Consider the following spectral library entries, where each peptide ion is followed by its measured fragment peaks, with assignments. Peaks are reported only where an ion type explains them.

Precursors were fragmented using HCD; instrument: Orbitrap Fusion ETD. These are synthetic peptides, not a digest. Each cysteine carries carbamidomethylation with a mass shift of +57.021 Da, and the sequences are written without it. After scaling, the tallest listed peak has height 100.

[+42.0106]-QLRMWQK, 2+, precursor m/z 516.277
885.440;100 (b6+)
861.472;25 (y6+)
757.381;93 (b5+)
740.347;5 (b5-NH3+)
729.384;21 (a5+)
571.301;33 (b4+)
507.760;58 (precursor-NH3++)
507.273;12 (precursor-H2O++)
461.249;4 (y3+)
440.260;20 (b3+)
431.242;9 (y6++)
275.168;13 (y2+)
258.145;30 (y2-NH3+)
171.076;60 (b1+)
159.091;19 (W immonium)
147.113;69 (y1+)
143.080;15 (a1+)
130.086;26 (y1-NH3+)
129.102;86 (y1-H2O+)
101.070;16 (Q immonium)
Match confidence: fairly confident, 90%